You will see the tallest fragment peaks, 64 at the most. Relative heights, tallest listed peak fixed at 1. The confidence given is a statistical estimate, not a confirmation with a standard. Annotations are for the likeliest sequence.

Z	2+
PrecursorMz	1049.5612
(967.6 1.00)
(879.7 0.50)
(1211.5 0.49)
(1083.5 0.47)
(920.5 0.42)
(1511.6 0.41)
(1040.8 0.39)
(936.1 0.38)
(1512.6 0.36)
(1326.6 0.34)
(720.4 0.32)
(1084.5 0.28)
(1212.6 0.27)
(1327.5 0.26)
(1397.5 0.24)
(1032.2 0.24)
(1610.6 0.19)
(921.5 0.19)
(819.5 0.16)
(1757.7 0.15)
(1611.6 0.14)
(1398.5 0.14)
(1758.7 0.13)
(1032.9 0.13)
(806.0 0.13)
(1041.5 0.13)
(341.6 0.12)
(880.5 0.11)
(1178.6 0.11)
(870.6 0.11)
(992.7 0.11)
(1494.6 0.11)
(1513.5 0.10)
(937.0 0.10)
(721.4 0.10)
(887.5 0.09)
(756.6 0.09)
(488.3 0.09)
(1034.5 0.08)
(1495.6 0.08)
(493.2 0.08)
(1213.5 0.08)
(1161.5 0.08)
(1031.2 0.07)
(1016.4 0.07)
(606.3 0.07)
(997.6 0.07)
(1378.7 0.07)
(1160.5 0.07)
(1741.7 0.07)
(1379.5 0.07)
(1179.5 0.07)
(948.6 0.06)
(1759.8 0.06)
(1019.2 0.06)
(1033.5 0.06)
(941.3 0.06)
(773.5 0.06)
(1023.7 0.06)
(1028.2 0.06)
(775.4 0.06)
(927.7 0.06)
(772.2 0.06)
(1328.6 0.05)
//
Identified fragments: 488.3 -> b4, 493.2 -> y4, 606.3 -> y5, 720.4 -> y6, 721.4 -> y6 13C, 756.6 -> y13^2, 772.2 -> b7, 806.0 -> y14^2, 819.5 -> y7, 870.6 -> y15-H2O^2 or b8-NH3, 879.7 -> y15^2, 887.5 -> b8, 920.5 -> y8, 921.5 -> y8 13C, 936.1 -> y16^2, 992.7 -> y17^2, 997.6 -> b9-H2O, 1040.8 -> precursor-H2O^2, 1083.5 -> y9, 1084.5 -> y9 13C, 1160.5 -> b10-H2O, 1161.5 -> b10-NH3, 1178.6 -> b10, 1179.5 -> b10 13C, 1211.5 -> y10, 1212.6 -> y10 13C, 1326.6 -> y11, 1327.5 -> y11 13C, 1378.7 -> b12, 1397.5 -> y12, 1398.5 -> y12 13C, 1494.6 -> y13-NH3, 1495.6 -> y13-NH3 13C, 1511.6 -> y13, 1512.6 -> y13 13C, 1610.6 -> y14, 1611.6 -> y14 13C, 1757.7 -> y15, 1758.7 -> y15 13C
Leading candidate: NLLFVNADKYTVNLNFGR
Conf.: 99%
Chemical formula: C96H148N26O27 | Precursor mass error: +3.4 ppm | Cleavages seen: 14 of 17 | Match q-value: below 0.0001 | Measured neutral mass: 2097.108 Da | Order not shown by the fragments: N15-R18

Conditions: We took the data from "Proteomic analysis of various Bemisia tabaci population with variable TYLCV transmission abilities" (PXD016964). The sample is from Bemisia tabaci. Digested with trypsin. Measurements were performed with LTQ Orbitrap Velos as the instrument. Fragment tolerance: 0.5 m/z.